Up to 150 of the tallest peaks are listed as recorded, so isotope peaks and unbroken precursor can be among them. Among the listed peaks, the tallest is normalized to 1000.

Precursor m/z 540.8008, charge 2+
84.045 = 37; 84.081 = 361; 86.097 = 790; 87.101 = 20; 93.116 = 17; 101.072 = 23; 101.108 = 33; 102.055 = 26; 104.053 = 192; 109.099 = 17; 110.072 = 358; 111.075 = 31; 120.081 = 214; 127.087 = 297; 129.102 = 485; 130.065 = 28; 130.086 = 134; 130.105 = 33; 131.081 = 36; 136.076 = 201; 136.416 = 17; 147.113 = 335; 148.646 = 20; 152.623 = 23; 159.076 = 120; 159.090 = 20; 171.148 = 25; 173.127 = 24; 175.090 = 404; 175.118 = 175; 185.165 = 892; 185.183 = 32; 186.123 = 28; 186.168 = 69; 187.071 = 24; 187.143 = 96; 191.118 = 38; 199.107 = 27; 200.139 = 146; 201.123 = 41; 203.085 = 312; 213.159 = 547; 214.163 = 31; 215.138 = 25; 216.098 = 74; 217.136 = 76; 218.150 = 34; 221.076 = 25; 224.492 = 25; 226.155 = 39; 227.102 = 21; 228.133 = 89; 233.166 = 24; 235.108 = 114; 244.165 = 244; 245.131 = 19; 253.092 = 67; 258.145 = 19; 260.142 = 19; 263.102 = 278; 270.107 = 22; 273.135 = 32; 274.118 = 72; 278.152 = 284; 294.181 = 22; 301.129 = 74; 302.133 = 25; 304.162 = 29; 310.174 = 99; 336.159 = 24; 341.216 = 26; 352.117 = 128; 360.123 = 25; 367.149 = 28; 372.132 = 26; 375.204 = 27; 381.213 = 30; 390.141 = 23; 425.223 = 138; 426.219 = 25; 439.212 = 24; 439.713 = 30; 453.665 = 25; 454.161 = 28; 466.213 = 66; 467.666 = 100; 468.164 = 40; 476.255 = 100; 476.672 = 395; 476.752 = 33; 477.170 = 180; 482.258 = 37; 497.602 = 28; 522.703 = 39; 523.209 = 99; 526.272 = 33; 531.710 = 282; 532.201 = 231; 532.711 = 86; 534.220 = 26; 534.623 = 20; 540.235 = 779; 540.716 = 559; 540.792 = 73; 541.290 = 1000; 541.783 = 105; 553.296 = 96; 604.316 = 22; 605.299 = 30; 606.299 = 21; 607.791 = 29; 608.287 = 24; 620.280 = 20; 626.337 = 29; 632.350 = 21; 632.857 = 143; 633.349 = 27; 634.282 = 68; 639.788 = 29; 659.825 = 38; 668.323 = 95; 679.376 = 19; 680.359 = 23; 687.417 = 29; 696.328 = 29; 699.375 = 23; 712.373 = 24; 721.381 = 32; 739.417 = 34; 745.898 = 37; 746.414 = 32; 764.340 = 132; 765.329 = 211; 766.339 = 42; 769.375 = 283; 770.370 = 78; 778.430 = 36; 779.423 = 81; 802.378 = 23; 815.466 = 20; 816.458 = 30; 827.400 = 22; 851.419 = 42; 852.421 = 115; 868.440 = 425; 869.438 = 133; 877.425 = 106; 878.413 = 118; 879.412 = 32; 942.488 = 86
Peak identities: 84.081 [imm K-NH3] | 86.097 [imm L/I] | 87.101 [imm L/I 13C] | 101.108 [imm K] | 129.102 [y(1)-H2O] | 130.086 [y(1)-NH3] | 130.105 [y(1)-H2O 13C] | 136.076 [imm Y] | 147.113 [y(1)] | 185.165 [a(2)] | 186.168 [a(2) 13C] | 200.139 [y(2)-H2O] | 201.123 [y(2)-NH3] | 213.159 [b(2)] | 214.163 [b(2) 13C] | 218.150 [y(2)] | 381.213 [y(3)] | 482.258 [y(4)] | 553.296 [y(5)] | 668.323 [y(6)] | 769.375 [y(7)] | 851.419 [y(8)-NH3] | 868.440 [y(8)] | 869.438 [y(8) 13C]
Leading candidate: LVVTDATYAK
Certainty: almost certain, 99%
Alternatives: none found
Modifications: none | Theoretical neutral mass: 1079.5863 Da | Explained intensity: 32% | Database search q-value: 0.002 | Neutral mass: 1079.587 Da | Cleavage: one end was not made by the enzyme | Residues whose order the peaks leave open: L1-V2

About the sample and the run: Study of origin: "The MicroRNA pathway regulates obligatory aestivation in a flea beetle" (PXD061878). Species sampled: Psylliodes chrysocephalus. Sample details: material: whole body, adult females (pool of 4). Digested with trypsin. Mass spectrometer Q Exactive, fragmentation HCD.